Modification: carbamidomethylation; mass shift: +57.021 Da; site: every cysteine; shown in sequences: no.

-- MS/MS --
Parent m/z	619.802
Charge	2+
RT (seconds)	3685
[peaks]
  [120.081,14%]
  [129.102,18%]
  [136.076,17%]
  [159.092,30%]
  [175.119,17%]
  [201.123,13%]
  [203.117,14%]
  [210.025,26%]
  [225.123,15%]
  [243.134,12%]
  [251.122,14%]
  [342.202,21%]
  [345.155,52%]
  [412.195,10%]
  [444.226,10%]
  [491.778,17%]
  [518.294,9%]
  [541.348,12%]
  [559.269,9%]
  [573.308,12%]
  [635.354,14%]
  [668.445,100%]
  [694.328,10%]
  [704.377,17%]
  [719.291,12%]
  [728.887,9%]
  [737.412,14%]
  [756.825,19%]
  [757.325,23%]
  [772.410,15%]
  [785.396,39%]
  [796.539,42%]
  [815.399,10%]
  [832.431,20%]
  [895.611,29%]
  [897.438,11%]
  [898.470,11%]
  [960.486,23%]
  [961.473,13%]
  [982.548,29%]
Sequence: FMQQWLETR
Est. probability: 99%
Molecular formula: C56H83N15O15S
Share of listed intensity explained: 19%
Cleavages seen: 5 of 8
Protein's organism: Mus musculus
Neutral mass: 1237.589 Da
Stretches of unproven order: F1-M2, L6-T8
Matched peaks: 175.119 -> y1; 518.294 -> y4; 704.377 -> y5; 832.431 -> y6; 960.486 -> y7; 815.399 -> y6-NH3; 251.122 -> a2; 120.081 -> imm(F); 159.092 -> imm(W)

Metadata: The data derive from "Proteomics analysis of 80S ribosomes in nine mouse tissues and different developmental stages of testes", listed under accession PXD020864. The sample was sourced from Mus musculus. Sample details: material: kidney; time: adult; extract: 80S ribosome (monosome) proteins. The digestion used trypsin. Acquisition: HCD on Orbitrap Fusion Lumos.